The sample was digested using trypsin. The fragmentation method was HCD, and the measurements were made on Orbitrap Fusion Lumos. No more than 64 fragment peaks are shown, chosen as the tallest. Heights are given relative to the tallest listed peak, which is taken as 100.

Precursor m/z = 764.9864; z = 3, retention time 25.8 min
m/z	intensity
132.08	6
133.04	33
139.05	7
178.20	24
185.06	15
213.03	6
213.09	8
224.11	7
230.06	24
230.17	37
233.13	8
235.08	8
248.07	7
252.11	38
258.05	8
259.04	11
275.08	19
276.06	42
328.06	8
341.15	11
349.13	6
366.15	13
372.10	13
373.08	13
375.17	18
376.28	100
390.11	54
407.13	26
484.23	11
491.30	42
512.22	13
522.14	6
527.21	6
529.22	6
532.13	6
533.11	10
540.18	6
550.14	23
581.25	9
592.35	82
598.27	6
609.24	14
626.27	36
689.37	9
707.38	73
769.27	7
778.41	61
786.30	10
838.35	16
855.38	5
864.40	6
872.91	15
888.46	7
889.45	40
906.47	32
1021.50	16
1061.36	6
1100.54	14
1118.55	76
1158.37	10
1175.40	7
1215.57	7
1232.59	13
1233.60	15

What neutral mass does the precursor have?
Using (m/z − 1.00728) × 3, the mass is 2291.937 Da.

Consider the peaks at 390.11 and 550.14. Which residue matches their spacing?
The gap amounts to 160.03; the matching residue is cysteine (C) with carbamidomethylation at residue mass 160.03.

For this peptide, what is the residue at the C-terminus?
K, lysine.

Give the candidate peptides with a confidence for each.
C(cam)DNC(cam)PYNHNPDQADTDK(tmt) (firm, 99%)

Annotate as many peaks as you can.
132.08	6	n/a
133.04	33	a(1)
139.05	7	n/a
178.20	24	n/a
185.06	15	n/a
213.03	6	n/a
213.09	8	int(PD)
224.11	7	int(NH-CO)
230.06	24	n/a
230.17	37	tag ion
233.13	8	n/a
235.08	8	n/a
248.07	7	a(2)
252.11	38	int(NH)
258.05	8	b(2)-H2O
259.04	11	n/a
275.08	19	int(NC(cam))
276.06	42	b(2)
328.06	8	n/a
341.15	11	int(PDQ)
349.13	6	n/a
366.15	13	int(NHN)
372.10	13	b(3)-H2O
373.08	13	b(3)-NH3
375.17	18	int(PYN)
376.28	100	y(1)
390.11	54	b(3)
407.13	26	n/a
484.23	11	n/a
491.30	42	y(2)
512.22	13	int(PYNH)
522.14	6	a(4)
527.21	6	int(PDQAD)
529.22	6	int(YNHN)
532.13	6	b(4)-H2O
533.11	10	b(4)-NH3
540.18	6	n/a
550.14	23	b(4)
581.25	9	n/a
592.35	82	y(3)
598.27	6	n/a
609.24	14	n/a
626.27	36	int(PYNHN)
689.37	9	y(4)-H2O
707.38	73	y(4)
769.27	7	n/a
778.41	61	y(5)
786.30	10	n/a
838.35	16	n/a
855.38	5	n/a
864.40	6	n/a
872.91	15	n/a
888.46	7	y(6)-H2O
889.45	40	y(6)-NH3
906.47	32	y(6)
1021.50	16	y(7)
1061.36	6	b(8)
1100.54	14	y(8)-H2O
1118.55	76	y(8)
1158.37	10	b(9)-NH3
1175.40	7	b(9)
1215.57	7	y(9)-NH3
1232.59	13	y(9)
1233.60	15	y(9) isotope

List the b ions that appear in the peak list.
b2, b3, b4, b8 and b9.

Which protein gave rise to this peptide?
Thrombospondin-1 (Thbs1, P35441), residues 774 to 790.